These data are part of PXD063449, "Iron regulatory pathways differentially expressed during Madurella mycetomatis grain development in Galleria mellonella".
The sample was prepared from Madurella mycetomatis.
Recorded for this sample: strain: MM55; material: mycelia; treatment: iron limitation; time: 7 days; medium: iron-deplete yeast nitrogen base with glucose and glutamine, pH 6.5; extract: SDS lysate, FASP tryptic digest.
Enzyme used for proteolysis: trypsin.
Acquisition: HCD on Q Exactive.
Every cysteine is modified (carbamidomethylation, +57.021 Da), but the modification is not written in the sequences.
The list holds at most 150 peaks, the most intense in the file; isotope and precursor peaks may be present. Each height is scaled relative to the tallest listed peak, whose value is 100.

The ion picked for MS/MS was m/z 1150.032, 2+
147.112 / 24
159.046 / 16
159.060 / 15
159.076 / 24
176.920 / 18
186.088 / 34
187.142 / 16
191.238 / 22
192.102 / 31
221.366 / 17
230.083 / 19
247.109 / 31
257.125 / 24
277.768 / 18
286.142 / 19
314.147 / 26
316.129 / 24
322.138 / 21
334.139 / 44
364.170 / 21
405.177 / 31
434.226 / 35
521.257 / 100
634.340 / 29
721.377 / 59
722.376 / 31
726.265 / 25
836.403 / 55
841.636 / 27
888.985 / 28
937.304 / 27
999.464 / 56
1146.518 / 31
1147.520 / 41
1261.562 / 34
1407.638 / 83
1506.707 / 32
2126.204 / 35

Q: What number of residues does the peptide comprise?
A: Residue count: 21.

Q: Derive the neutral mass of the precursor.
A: Taking the proton mass 1.00728 off the m/z and then multiplying by 2 gives 2298.049 Da.

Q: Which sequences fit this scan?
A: YTSAGQGQVFNFYDSLSSAEK (confidence 99%)

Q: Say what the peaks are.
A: 147.112: y1 | 159.076: internal SA | 186.088: internal GQ | 247.109: b2-H2O | 257.125: internal AGQ | 314.147: internal QGQ | 334.139: b3-H2O | 405.177: b4-H2O | 434.226: y4 | 521.257: y5 | 634.340: y6 | 721.377: y7 | 722.376: y7 13C | 836.403: y8 | 999.464: y9 | 1146.518: y10 | 1147.520: y10 13C | 1407.638: y12 | 1506.707: y13